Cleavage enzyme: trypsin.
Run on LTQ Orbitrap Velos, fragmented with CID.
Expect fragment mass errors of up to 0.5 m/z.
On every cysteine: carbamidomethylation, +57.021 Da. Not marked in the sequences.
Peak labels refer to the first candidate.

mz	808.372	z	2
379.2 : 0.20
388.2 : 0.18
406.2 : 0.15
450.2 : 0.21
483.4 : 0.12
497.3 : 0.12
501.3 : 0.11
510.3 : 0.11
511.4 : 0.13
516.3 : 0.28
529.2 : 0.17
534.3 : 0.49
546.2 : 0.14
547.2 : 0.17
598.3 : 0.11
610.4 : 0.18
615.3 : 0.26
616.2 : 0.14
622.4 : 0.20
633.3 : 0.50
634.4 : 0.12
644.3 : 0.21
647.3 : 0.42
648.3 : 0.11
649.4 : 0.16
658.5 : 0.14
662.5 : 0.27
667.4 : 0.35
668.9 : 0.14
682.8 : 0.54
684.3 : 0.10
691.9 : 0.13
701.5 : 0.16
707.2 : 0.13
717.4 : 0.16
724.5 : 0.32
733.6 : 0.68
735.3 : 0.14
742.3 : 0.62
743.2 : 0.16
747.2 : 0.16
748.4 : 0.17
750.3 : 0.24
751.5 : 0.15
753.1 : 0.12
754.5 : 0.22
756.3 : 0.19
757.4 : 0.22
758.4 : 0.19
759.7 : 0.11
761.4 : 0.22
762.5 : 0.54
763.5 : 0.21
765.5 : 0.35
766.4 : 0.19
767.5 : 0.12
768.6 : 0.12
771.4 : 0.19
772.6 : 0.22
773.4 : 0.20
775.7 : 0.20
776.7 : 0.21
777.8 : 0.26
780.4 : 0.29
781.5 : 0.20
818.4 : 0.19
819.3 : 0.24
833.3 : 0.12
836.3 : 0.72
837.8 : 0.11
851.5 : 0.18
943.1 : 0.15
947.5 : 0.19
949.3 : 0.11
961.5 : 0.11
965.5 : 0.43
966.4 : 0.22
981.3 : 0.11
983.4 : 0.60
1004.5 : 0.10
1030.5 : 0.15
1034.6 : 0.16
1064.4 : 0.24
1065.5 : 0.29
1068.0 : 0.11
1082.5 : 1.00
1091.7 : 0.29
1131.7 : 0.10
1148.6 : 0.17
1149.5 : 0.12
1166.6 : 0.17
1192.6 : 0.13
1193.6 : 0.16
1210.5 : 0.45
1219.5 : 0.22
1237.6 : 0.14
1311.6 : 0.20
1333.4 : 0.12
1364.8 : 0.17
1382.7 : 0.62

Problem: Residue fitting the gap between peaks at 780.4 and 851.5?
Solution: The separation is 71.1, consistent with alanine (A) at residue mass 71.0.

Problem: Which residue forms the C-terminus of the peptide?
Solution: N, asparagine.

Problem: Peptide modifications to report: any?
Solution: Modifications to report: none.

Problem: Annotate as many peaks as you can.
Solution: 379.2 = b3, 388.2 = y4-H2O, 406.2 = y4, 450.2 = b4, 516.3 = y5-H2O, 534.3 = y5, 546.2 = b6-H2O, 547.2 = b6-NH3, 615.3 = y6-H2O, 616.2 = y6-H2O 13C, 633.3 = y6, 634.4 = y6 13C, 765.5 = b8, 766.4 = b8 13C, 780.4 = y7, 819.3 = b9-NH3, 836.3 = b9, 851.5 = y8, 947.5 = y9-H2O, 965.5 = y9, 983.4 = b10, 1082.5 = b11, 1148.6 = y12-H2O, 1149.5 = y12-H2O 13C, 1166.6 = y12, 1192.6 = b12-H2O, 1210.5 = b12, 1237.6 = y13, 1311.6 = b13, 1382.7 = b14

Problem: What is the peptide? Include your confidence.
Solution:
* TYNAGGSNAFVQTATN | confident

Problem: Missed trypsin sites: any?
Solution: Zero missed sites.

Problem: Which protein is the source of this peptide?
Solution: Membrane lipoprotein (mhp368, Q600T6, Mesomycoplasma hyopneumoniae), residues 185 to 200.

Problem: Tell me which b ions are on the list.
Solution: b3, b4, b8, b9, b10, b11, b12, b13 and b14.

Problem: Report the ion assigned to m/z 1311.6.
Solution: The m/z 1311.6 peak is b13, meaning the first 13 residues (TYNAGGSNAFVQT), charge 1+.